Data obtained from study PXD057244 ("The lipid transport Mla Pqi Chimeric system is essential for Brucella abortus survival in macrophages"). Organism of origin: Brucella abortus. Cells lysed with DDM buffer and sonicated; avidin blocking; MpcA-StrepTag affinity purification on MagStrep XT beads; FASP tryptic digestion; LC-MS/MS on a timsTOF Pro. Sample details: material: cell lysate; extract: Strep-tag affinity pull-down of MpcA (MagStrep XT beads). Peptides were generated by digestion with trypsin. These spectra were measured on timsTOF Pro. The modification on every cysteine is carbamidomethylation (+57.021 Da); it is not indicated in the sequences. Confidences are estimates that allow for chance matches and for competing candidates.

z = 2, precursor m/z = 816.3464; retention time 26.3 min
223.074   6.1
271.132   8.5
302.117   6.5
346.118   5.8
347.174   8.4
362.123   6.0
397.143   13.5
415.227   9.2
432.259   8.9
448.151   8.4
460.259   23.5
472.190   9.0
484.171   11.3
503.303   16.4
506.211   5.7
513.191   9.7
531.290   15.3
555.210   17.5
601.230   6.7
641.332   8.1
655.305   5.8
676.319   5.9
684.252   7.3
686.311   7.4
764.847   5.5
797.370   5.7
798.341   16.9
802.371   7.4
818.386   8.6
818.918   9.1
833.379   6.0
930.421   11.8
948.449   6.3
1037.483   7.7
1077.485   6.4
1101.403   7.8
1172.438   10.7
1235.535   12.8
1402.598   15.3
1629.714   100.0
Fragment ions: 460.259 = b5, 555.210 = y6, 503.303 = a6, 531.290 = b6, 397.143 = y4, 1235.535 = b13, 930.421 = b10-H2O, 484.171 = y5, 1172.438 = y12, 432.259 = a5, 347.174 = b4, 1101.403 = y11, 802.371 = b9-NH3, 684.252 = y7, 1077.485 = b11, 948.449 = b10, 223.074 = y2
Shortlist:
- GAAFLASNSEEASSSGM(+15.99), probability 0.99
Theoretical neutral mass: 1630.6781 Da; Precursor mass error: +0.1 ppm; Share of listed intensity explained: 41%; Residues the ladder does not order: G1-F4, S7-E10, G16-M17